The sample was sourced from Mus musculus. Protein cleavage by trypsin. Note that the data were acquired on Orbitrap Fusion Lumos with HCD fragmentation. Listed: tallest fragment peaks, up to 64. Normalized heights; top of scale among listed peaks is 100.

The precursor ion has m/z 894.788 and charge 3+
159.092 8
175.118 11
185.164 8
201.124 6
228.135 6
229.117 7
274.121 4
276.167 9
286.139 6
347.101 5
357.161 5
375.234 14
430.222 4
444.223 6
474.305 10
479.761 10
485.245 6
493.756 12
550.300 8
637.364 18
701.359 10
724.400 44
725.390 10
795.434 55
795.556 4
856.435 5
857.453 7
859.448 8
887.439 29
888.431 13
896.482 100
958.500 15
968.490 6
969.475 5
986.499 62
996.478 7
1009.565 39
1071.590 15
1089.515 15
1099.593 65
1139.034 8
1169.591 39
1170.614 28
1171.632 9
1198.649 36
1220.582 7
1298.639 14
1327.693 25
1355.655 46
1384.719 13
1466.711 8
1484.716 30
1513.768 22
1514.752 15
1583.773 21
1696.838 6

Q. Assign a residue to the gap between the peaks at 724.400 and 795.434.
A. A gap of 71.034 fits alanine (A), residue mass 71.037.

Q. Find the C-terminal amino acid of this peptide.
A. Arginine, written R.

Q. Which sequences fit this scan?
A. ETSRLNWVIVEGEC(+57.02)LTASYVVTR (almost certain, 99%)

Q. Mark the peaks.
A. 159.09 -> Imm-W, 175.12 -> y1, 201.12 -> int(VT), 228.14 -> int(LN), 229.12 -> int(VE), 274.12 -> int(C(+57.02)L), 276.17 -> y2, 286.14 -> int(VEG), 347.10 -> int(GEC(+57.02)), 375.23 -> y3, 444.22 -> b7^2+, 474.31 -> y4, 485.25 -> b8-NH3^2+, 493.76 -> b8^2+, 550.30 -> b9^2+, 637.36 -> y5, 701.36 -> b6, 724.40 -> y6, 795.43 -> y7, 887.44 -> b7, 896.48 -> y8, 968.49 -> b8-H2O, 969.48 -> b8-NH3, 986.50 -> b8, 1009.57 -> y9, 1071.59 -> a9, 1099.59 -> b9, 1169.59 -> y10, 1198.65 -> b10, 1298.64 -> y11, 1327.69 -> b11, 1355.66 -> y12, 1384.72 -> b12, 1466.71 -> y13-H2O, 1484.72 -> y13, 1513.77 -> b13, 1583.77 -> y14, 1696.84 -> y15

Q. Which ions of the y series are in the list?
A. y1, y2, y3, y4, y5, y6, y7, y8, y9, y10, y11, y12, y13, y14 and y15.

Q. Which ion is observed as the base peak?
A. Ion y8 is the peak at m/z 896.482: the last 8 residues (TASYVVTR), charge 1+.

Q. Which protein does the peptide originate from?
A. Titin (Ttn, A2ASS6), residues 30970 to 30992.